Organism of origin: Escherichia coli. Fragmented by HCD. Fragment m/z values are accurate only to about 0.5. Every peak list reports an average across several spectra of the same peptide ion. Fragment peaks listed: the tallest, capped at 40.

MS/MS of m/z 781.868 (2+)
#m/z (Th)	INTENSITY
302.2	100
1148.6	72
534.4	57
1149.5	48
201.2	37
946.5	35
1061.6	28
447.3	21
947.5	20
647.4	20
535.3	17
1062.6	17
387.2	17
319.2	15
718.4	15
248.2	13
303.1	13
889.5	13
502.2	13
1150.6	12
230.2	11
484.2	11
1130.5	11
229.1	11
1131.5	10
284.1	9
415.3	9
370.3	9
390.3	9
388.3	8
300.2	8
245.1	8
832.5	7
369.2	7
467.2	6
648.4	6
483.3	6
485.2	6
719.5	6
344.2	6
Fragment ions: [(248.2, "y2+ +TK"), (319.2, "y3+ +A"), (390.3, "y4+ +A"), (447.3, "y5+ +G"), (534.4, "y6+ +S"), (647.4, "y7+ +I"), (718.4, "y8+ +A"), (832.5, "y9+ +N"), (889.5, "y10+ +G"), (946.5, "y11+ +G"), (1061.6, "y12+ +D"), (1148.6, "y13+ +S"), (302.2, "b3+ +GED"), (415.3, "b4+ +I"), (502.2, "b5+ +S"), (230.2, "y2-H2O+"), (1130.5, "y13-H2O+"), (284.1, "b3-H2O+"), (484.2, "b5-H2O+"), (387.2, "a4+"), (535.3, "y6+ isotope"), (648.4, "y7+ isotope"), (719.5, "y8+ isotope"), (947.5, "y11+ isotope"), (1062.6, "y12+ isotope"), (1131.5, "y13-H2O+ isotope"), (1149.5, "y13+ isotope")]
Top candidate: GEDISDGGNAISGAATK
Confidence in the match: very strong
Modifications: none
Calculated mass: 1561.7220 Da
Share of listed intensity explained: 82%
Bond coverage: 13 of 16